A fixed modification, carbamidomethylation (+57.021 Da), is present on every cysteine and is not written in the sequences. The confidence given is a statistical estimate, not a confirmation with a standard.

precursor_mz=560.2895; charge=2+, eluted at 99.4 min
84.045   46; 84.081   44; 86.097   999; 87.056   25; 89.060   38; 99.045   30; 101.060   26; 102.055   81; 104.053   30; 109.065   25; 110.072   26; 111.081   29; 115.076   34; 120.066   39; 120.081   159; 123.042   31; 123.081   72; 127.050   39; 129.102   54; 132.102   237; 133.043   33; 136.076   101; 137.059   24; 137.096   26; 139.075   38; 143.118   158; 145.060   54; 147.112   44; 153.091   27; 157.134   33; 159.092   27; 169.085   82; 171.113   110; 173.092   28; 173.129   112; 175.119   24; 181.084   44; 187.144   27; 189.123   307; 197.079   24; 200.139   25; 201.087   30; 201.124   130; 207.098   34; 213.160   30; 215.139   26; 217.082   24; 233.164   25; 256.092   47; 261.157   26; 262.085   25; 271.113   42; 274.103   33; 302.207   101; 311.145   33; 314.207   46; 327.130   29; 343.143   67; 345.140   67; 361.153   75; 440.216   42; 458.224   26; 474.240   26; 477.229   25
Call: GSEALCTVLGL
Certainty: secure, 99%
Chemical formula: C47H82N12O17S
Calculated monoisotopic mass: 1118.5642 Da
Share of listed intensity explained: 64%
Bond coverage: 7 of 10
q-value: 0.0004
Source protein: Uncharacterized protein (GL50803_0016602, A8B942)
Neutral mass: 1118.564 Da
Residues the ladder does not order: G1-S2, C6-V8
Peak assignments: 86.10: immonium L/I, 189.12: y2, 132.10: y1, 201.12: int. TV, 173.13: int. TV-CO, 171.11: y2-H2O, 302.21: y3, 102.06: immonium E, 361.15: int. CTV, 345.14: b4, 343.14: int. CTV-H2O, 145.06: b2, 256.09: b3-H2O, 84.05: immonium E-H2O, 314.21: int. TVL, 440.22: b5-H2O, 127.05: b2-H2O, 274.10: b3, 133.04: immonium C(cam), 201.09: int. EA, 213.16: int. VL, 327.13: b4-H2O, 173.09: int. EA-CO, 474.24: int. LCTV, 458.22: b5, 262.09: int. CT, 217.08: int. SE

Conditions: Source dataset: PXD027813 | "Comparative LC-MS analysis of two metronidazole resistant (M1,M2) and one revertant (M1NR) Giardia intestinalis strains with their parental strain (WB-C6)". Source organism: Giardia lamblia ATCC 50803. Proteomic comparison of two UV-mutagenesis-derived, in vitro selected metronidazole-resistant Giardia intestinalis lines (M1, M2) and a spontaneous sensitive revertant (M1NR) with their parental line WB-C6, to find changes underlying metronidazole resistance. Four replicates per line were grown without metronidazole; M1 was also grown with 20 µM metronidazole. Recorded for this sample: material: trophozoite cells; medium: TYI-S-33; strain: WB-C6; genotype: parental, metronidazole sensitive. Proteins were proteolysed with trypsin. Acquisition details: instrument Q Exactive Plus, fragmentation HCD.